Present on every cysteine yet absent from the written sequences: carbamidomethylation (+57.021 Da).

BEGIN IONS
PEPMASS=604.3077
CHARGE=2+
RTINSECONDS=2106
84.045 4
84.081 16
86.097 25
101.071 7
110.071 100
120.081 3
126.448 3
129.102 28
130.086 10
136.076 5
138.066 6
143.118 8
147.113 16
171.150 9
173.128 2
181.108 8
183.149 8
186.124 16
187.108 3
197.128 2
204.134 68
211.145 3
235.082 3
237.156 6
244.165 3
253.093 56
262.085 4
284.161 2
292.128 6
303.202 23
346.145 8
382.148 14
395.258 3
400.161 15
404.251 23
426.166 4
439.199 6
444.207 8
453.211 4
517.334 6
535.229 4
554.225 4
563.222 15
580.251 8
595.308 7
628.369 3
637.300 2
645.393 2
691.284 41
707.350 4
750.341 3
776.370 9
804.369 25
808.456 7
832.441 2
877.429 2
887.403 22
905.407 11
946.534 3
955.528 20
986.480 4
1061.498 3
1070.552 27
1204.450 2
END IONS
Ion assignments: 147.113 [y1 +K], 204.134 [y2 +G], 303.202 [y3 +V], 404.251 [y4 +T], 517.334 [y5 +I], 645.393 [y6 +Q], 808.456 [y7 +Y], 955.528 [y8 +F], 1070.552 [y9 +D], 253.093 [b2 +HD], 400.161 [b3 +F], 563.222 [b4 +Y], 691.284 [b5 +Q], 346.145 [b5 2+], 804.369 [b6 +I], 905.407 [b7 +T], 453.211 [b7 2+], 1061.498 [b9 +VG], 129.102 [y1-H2O], 130.086 [y1-NH3], 186.124 [y2-H2O], 187.108 [y2-NH3], 628.369 [y6-NH3], 235.082 [b2-H2O], 382.148 [b3-H2O], 887.403 [b7-H2O], 444.207 [b7-H2O 2+], 986.480 [b8-H2O], 535.229 [a4], 776.370 [a6], 595.308 [precursor-H2O 2+], 292.128 [YQ internal], 426.166 [DFY internal], 439.199 [FYQ internal], 554.225 [DFYQ internal], 84.045 [Q-NH3 immonium], 84.081 [K-NH3 immonium], 86.097 [L/I immonium], 101.071 [Q immonium], 110.071 [H immonium], 120.081 [F immonium], 136.076 [Y immonium]
Proposed sequence: HDFYQITVGK (0.99)
Modified residues: none; Formula: C56H82N14O16; Monoisotopic mass: 1206.6033 Da; Intensity explained: 88%; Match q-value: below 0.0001; Protein's organism: Sordaria macrospora; Residues the ladder does not order: none

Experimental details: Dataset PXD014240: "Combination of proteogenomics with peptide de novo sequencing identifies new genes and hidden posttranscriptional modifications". Organism(s): Sordaria macrospora. The digestion used trypsin.